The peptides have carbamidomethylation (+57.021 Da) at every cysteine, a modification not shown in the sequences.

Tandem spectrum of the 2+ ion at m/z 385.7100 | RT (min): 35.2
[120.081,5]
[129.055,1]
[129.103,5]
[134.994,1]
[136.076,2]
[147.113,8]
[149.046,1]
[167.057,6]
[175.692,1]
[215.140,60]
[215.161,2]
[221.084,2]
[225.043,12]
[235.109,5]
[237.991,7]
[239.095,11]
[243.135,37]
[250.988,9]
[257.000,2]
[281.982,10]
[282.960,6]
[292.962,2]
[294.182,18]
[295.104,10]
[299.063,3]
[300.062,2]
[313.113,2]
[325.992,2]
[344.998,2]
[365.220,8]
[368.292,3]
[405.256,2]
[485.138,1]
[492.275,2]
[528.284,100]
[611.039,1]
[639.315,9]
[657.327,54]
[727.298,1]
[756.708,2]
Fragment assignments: 147.113 (y1), 294.182 (y2), 365.220 (y3), 528.284 (y4), 657.327 (y5), 243.135 (b2), 129.103 (y1-H2O), 639.315 (y5-H2O), 215.140 (a2), 235.109 (int YA), 120.081 (imm. F), 136.076 (imm. Y)
Rank 1: LEYAFK
How sure: firm
Lower-ranked matches: none
Theoretical neutral mass: 769.4010 Da; Precursor mass error: +5.7 ppm; Intensity explained: 75%; Backbone bonds with an ion: 5 of 5; Organism: Homo sapiens; Measured neutral mass: 769.405 Da; Order not shown by the fragments: none

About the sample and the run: The biological material was derived from Homo sapiens. Cleavage enzyme: trypsin. MS2 fragmentation method: HCD.